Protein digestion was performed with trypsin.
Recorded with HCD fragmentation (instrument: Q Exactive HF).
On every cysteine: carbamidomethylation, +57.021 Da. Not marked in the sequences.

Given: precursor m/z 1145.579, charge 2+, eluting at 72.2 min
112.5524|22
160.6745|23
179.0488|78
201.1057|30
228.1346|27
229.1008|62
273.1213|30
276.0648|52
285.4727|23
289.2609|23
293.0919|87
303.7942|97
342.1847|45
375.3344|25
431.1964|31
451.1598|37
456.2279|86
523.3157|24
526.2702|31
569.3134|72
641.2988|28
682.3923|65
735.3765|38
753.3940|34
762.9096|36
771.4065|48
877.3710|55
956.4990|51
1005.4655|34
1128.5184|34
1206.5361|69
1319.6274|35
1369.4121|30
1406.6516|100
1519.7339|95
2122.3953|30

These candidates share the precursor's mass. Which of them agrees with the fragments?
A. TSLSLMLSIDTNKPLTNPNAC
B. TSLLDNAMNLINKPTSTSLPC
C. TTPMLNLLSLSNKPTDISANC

(C)
The matched b and y ions number 1 for A, 1 for B and 11 for C.

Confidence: 99%
Annotation:
y1	179.0488
PM-CO internal	201.1057
LN internal	228.1346
PM internal	229.1008
SAN internal	273.1213
y2-NH3	276.0648
y2	293.0919
PML internal	342.1847
b4	431.1964
y4	451.1598
PMLN internal	456.2279
b5-H2O	526.2702
PMLNL internal	569.3134
b6-NH3	641.2988
PMLNLL internal	682.3923
b7-H2O	753.3940
b7	771.4065
y8	877.3710
y9	1005.4655
y11	1206.5361
y12	1319.6274
y13	1406.6516
y14	1519.7339